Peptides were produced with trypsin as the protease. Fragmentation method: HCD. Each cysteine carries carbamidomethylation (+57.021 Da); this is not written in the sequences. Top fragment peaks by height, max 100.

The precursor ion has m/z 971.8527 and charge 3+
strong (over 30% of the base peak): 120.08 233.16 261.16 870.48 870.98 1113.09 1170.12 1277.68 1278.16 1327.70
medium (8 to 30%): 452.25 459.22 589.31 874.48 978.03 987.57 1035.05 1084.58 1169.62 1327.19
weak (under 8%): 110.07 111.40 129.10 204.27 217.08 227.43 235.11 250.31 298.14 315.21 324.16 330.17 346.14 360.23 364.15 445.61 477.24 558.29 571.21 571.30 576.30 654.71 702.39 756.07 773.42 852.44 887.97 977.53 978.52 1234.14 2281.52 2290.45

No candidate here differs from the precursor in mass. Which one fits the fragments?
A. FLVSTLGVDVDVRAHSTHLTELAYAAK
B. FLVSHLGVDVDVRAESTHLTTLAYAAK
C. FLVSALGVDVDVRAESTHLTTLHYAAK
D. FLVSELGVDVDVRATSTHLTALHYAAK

FLVSELGVDVDVRATSTHLTALHYAAK (D).

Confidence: 99%
Assignments:
a2: 233.16
b2: 261.16
imm F: 120.08
y16++ iso1: 870.98
y21++: 1113.09
y16++: 870.48
y22++ iso1: 1170.12
y24++: 1277.68
y22++: 1169.62
y4: 452.25
y8: 874.48
y9: 987.57
y19++: 1035.05
y25++: 1327.19
y20++: 1084.58
y5: 589.31
b3: 360.23
y6: 702.39
y23++: 1234.14
internal-SEL: 330.17
internal-SE: 217.08
b5: 576.30
y18++: 977.53
y7: 773.42
b5-H2O: 558.29
imm H: 110.07
internal-YA: 235.11
y1-H2O: 129.10